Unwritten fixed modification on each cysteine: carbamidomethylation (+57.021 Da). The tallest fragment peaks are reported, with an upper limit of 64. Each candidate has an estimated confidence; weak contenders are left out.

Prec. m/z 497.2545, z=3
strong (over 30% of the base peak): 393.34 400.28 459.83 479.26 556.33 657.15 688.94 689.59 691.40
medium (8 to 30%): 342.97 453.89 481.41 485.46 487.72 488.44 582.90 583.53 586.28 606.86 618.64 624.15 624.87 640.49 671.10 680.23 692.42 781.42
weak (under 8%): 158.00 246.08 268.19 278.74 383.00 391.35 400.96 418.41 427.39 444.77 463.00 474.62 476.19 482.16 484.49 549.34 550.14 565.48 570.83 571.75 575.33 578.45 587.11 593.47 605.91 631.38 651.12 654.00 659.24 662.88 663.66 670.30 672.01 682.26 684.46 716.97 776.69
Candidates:
  IPDHIDDKYFAR (99%)
Molecular formula: C68H100N18O20; Theoretical neutral mass: 1488.7361 Da; Mass error: +3.7 ppm; Matched intensity: 49%; Residues the ladder does not order: H4-D6, A11-R12
Fragment ions: 246.08 y2, 342.97 y5++, 393.34 y3, 400.28 y6++, 459.83 y11+++, 549.34 b9++, 556.33 y4, 582.90 y9++, 640.49 y10++, 684.46 y5, 688.94 y11++, 691.40 b6, 692.42 b6 isotope, 781.42 y6-H2O

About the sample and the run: Peptides were generated by digestion with trypsin. Frag. method: CID. Fragment m/z values are accurate only to about 0.5.